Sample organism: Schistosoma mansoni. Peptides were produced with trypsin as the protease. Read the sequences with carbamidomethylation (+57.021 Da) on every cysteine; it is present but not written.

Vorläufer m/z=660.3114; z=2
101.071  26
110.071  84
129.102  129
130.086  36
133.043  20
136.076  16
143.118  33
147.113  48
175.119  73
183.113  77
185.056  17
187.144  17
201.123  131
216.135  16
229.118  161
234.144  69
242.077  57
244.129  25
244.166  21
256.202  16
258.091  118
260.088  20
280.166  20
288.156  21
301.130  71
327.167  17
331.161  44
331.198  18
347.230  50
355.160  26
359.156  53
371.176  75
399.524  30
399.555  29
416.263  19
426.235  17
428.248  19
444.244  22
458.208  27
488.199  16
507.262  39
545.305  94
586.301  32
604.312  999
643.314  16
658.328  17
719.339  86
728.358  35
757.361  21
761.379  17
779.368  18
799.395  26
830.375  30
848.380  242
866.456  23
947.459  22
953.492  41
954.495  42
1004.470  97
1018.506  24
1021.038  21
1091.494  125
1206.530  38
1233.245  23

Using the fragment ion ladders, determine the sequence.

Precursor at m/z 660.3114 and 2+, hence neutral mass 1318.608 Da.

We read the y series from the C-terminus, starting from water plus a proton (19.018):
y1 147.113: +128.095 = K
y2 234.144: +87.031 = S
y3 347.230: +113.086 = L/I
y4 507.262: +160.032 = C(+57.02)
y5 604.312: +97.050 = P
y6 719.339: +115.027 = D
y7 848.380: +129.041 = E
y8 947.459: +99.079 = V
y9 1004.470: +57.011 = G
y10 1091.494: +87.024 = S
y11 1206.530: +115.036 = D
Final y -> MH+: 113.09 = L/I

The matching peptide is IDSGVEDPCISK; 1318.607 Da is its calculated mass. The ladders do not distinguish L from I.

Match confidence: confident
Ion assignments:
| m/z | ion |
|---|---|
| 604.312 | y5 |
| 848.380 | y7 |
| 229.118 | b2 |
| 201.123 | a2 |
| 129.102 | y1-H2O |
| 1091.494 | y10 |
| 258.091 | int. PC |
| 1004.470 | y9 |
| 719.339 | y6 |
| 371.176 | int. PCI |
| 234.144 | y2 |
| 242.077 | int. DSG-H2O |
| 359.156 | int. DSGV |
| 347.230 | y3 |
| 147.113 | y1 |
| 507.262 | y4 |
| 1206.530 | y11 |
| 130.086 | y1-NH3 |
| 586.301 | y5-H2O |
| 830.375 | y7-H2O |
| 458.208 | int. PCIS |
| 355.160 | b4-H2O |
| 244.129 | int. SGV |
| 947.459 | y8 |
| 288.156 | a3 |
| 133.043 | imm. C(cam) |
| 260.088 | int. DSG |
| 216.135 | y2-H2O |